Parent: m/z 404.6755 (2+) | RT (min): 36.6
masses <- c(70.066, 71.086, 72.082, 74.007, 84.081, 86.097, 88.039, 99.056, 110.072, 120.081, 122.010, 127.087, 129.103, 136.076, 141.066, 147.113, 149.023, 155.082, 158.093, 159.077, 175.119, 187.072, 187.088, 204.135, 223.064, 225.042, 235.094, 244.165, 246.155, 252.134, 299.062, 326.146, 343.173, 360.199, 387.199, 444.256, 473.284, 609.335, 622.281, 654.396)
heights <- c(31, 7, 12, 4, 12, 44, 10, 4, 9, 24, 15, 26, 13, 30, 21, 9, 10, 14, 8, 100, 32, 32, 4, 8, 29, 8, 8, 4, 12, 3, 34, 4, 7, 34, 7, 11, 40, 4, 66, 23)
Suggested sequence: DAC[+45.9877]LNAR (0.99)
Modified residues: methylthio (MMTS) blocking on C3 | Monoisotopic mass: 807.3367 Da | Error: -0.4 ppm | Bonds covered: 5 of 6 | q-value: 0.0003 | Source protein: Sarcoplasmic/endoplasmic reticulum calcium ATPase 2 (ATP2A2, P16615) | Protein positions: 667-673 | Taxon: Homo sapiens
Fragment annotation:
  159.077 a2
  622.281 y5
  86.097 L/I immonium
  473.284 y4
  360.199 y3
  175.119 y1
  187.072 b2
  246.155 y2
  88.039 a1
  158.093 y1-NH3
  343.173 y3-NH3

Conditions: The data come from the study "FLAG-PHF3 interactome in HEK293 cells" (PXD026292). This sample is of Homo sapiens origin. The sample: strain: HEK293T; material: cells (anti-FLAG immunoprecipitate); treatment: empty vector control; time: 48 h after transfection; extract: glycine eluate, trypsin digest. Proteolysis: trypsin. Fragment spectra were generated by HCD and measured on Q Exactive.